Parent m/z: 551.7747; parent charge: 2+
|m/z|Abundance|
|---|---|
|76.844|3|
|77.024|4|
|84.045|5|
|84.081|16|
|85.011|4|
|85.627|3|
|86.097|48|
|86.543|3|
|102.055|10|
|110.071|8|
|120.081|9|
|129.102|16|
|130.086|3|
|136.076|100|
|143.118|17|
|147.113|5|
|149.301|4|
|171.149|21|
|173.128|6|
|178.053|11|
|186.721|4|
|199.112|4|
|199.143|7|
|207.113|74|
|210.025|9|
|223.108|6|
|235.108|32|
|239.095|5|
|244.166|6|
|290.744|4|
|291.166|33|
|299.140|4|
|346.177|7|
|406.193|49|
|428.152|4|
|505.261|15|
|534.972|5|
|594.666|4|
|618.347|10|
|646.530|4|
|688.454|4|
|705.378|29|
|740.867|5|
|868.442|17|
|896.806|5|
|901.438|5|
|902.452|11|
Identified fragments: y_1 at 147.113 | y_3 at 291.166 | y_4 at 406.193 | y_5 at 505.261 | y_6 at 618.347 | y_7 at 705.378 | y_8 at 868.442 | b_2 at 235.108 | y_1-H2O at 129.102 | y_1-NH3 at 130.086 | a_2 at 207.113 | imm(K-NH3) at 84.081 | imm(L/I) at 86.097 | imm(Y) at 136.076
Peptide call: AYYSLVN[Deamidated]SGK
P(correct): 99%
Modifications: deamidation on N7
Formula: C50H75N11O17
Calculated mass: 1101.5342 Da
Mass error: +0.5 ppm
Intensity explained: 68%
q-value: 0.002
Residues the ladder does not order: A1-Y2, S8-G9

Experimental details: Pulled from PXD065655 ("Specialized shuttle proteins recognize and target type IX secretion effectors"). The sample originates from Flavobacterium johnsoniae. Digestion: trypsin. MS/MS acquired on Q Exactive Plus. Multiply charged fragments may be listed at their singly charged m/z, since the data were charge-deconvoluted.